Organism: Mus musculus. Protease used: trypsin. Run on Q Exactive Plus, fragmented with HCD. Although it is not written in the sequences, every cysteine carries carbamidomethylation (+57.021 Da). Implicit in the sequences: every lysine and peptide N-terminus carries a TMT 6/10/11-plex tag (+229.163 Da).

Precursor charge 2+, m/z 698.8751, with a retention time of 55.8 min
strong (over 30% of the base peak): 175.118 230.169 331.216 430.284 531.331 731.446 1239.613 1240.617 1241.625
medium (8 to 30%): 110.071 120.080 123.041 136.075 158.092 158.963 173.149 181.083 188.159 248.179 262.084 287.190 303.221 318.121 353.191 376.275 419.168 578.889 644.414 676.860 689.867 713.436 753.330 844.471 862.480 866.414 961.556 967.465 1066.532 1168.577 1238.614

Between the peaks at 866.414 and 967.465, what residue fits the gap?
The spacing comes out at 101.051. That corresponds to threonine (T), residue mass 101.048.

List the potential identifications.
1. TVTISMVTCR - 0.99

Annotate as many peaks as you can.
y1 (175.118), y6 (753.330), y7 (866.414), y8 (967.465), y9 (1066.532), b1 (331.216), b2 (430.284), b3 (531.331), b4 (644.414), b5 (731.446), b6 (862.480), b7 (961.556), y1-NH3 (158.092), y2-NH3 (318.121), y3-NH3 (419.168), b5-H2O (713.436), b6-H2O (844.471), a1 (303.221), prec-H2O++ (689.867), int(TC) (262.084), cleaved tag (230.169)

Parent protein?
Acetyl-CoA carboxylase 2 (Acacb, E9Q4Z2), residues 1915 to 1924.

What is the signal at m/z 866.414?
The signal at m/z 866.414 is annotated y7: the last 7 residues (ISMVTCR), charge 1+.

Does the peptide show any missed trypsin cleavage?
There are none.

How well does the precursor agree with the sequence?
m/z calculated: 698.8781. Resulting error: -4.3 ppm.